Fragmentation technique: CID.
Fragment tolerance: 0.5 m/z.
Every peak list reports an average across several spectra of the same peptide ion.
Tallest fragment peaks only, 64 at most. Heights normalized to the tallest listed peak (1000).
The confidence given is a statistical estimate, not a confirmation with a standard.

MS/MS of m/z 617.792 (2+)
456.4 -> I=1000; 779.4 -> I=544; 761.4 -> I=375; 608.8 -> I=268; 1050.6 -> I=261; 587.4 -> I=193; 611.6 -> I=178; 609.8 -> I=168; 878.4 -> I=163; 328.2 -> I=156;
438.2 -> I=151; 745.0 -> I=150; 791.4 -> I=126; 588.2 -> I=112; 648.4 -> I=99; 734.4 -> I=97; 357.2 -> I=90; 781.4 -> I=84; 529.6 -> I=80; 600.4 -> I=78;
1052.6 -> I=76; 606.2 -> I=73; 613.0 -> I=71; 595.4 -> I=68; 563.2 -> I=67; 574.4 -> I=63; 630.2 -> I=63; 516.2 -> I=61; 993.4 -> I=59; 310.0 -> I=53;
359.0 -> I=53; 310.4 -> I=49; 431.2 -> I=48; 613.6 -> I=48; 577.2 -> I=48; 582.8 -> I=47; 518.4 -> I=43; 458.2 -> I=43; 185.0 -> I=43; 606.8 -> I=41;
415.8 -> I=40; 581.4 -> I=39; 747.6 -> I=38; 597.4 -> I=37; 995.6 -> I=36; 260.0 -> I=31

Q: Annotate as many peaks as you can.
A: y4+ = 456.4, y5+ = 587.4, y6+ = 734.4, y7+ = 791.4, y8+ = 878.4, y9+ = 993.4, y10+ = 1050.6, b4+ = 357.2, b7+ = 648.4, b8+ = 779.4, y4-H2O+ = 438.2, b8-H2O+ = 761.4, precursor-H2O++ = 608.8

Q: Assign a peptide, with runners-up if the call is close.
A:
1) ALGDSGFMPPDK 99%